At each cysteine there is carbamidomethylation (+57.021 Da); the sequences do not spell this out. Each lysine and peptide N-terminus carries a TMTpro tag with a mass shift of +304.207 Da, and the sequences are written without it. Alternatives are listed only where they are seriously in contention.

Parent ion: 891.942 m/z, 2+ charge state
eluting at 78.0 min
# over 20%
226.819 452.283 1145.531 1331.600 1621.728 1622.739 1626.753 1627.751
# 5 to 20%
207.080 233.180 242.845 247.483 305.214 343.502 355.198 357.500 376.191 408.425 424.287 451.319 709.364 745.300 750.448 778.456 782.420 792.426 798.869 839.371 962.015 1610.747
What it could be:
1) FWSGYEAYVSNR | 0.90
Formula: C77[13C]7H116N18[15N]2O23; Intensity explained: 26%; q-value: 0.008; Source protein: Putative dehydrogenase (Bd3161, Q6MIJ5); Residues: 328-339; Stretches of unproven order: S3-G4, Y5-E6, A7-V9, S10-R12
Labelled peaks:
305.214	cleaved tag
376.191	y3
424.287	a1
452.283	b1
709.364	y6
782.420	b4
1145.531	y10
1331.600	y11

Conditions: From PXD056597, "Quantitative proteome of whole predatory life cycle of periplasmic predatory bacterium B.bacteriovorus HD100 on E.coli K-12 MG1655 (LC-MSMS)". Source species: Bdellovibrio bacteriovorus HD100. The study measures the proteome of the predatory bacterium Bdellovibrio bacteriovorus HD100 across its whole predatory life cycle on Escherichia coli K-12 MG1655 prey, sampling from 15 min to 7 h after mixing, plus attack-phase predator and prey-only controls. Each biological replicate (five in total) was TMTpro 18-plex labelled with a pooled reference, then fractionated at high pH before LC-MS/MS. Recorded for this sample: strain: HD100 and K-12 MG1655; material: cell pellet; genotype: wild type; medium: Ca/HEPES buffer. Enzyme used for proteolysis: trypsin. Measurements were performed with Orbitrap Fusion Lumos as the instrument.